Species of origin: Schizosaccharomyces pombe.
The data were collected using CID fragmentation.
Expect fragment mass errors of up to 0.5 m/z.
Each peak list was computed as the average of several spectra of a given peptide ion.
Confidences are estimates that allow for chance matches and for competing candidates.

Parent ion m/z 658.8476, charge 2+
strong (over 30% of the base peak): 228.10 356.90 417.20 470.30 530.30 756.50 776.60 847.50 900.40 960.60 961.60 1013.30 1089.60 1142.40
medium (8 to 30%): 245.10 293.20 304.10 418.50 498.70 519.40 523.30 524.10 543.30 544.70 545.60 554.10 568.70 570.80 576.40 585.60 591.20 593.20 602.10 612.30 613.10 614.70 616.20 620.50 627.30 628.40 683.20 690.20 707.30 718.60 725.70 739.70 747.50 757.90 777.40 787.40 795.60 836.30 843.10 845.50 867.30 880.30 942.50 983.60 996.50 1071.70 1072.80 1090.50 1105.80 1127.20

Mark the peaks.
m/z 304.10: y2
m/z 417.20: y3
m/z 530.30: y4
m/z 776.60: y6
m/z 847.50: y7
m/z 960.60: y8
m/z 1089.60: y9
m/z 228.10: b2
m/z 356.90: b3
m/z 470.30: b4
m/z 787.40: b7
m/z 900.40: b8
m/z 1013.30: b9
m/z 1142.40: b10
m/z 942.50: y8-H2O
m/z 523.30: b5-H2O
m/z 996.50: b9-NH3
m/z 777.40: y6 M+1
m/z 961.60: y8 M+1
m/z 1090.50: y9 M+1

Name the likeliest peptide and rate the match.
#1 NLELADMILER (confidence 99%)

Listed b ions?
b2, b3, b4, b7, b8, b9 and b10.

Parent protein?
Endocytosis protein end4 (end4, Q9P6L5), residues 540 to 550.

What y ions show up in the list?
y2, y3, y4, y6, y7, y8 and y9.

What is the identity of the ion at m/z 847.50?
Ion: y7. m/z: 847.50. Corresponds to the last 7 residues (ADMILER), charge 1+.